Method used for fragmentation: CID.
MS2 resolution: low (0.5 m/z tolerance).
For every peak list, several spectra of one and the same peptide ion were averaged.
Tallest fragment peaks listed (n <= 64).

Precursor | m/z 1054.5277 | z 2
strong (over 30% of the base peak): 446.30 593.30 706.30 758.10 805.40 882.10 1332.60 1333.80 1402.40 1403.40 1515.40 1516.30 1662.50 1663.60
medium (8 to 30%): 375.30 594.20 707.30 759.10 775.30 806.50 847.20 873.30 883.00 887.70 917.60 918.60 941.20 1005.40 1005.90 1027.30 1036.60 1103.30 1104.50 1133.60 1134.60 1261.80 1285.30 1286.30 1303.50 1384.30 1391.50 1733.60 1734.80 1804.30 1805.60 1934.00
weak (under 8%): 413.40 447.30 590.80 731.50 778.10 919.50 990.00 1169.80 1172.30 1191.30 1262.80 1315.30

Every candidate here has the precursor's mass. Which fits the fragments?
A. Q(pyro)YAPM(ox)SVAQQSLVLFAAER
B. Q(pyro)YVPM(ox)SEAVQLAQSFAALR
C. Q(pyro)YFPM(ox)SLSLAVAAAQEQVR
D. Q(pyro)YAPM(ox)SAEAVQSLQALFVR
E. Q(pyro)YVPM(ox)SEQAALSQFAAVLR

A fits best. Counting the matched b and y ions gives 20 for A, 5 for B, 2 for C, 4 for D and 5 for E.

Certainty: 0.99
Annotated peaks:
y3	375.30
y4	446.30
y5	593.30
y6	706.30
y7	805.40
y9	1005.40
y10	1133.60
y11	1261.80
y12	1332.60
y16++	882.10
y17++	917.60
b8	847.20
b10	1103.30
b12	1303.50
b13	1402.40
b14	1515.40
b15	1662.50
b16	1733.60
b18	1934.00
y18-H2O++	990.00
b7-H2O	758.10
b11-H2O	1172.30
b12-H2O	1285.30
y4 13C	447.30
y5 13C	594.20
y6 13C	707.30
y7 13C	806.50
b10 13C	1104.50
y10 13C	1134.60
y11 13C	1262.80
b12-H2O 13C	1286.30
b13 13C	1403.40
b14 13C	1516.30
b15 13C	1663.60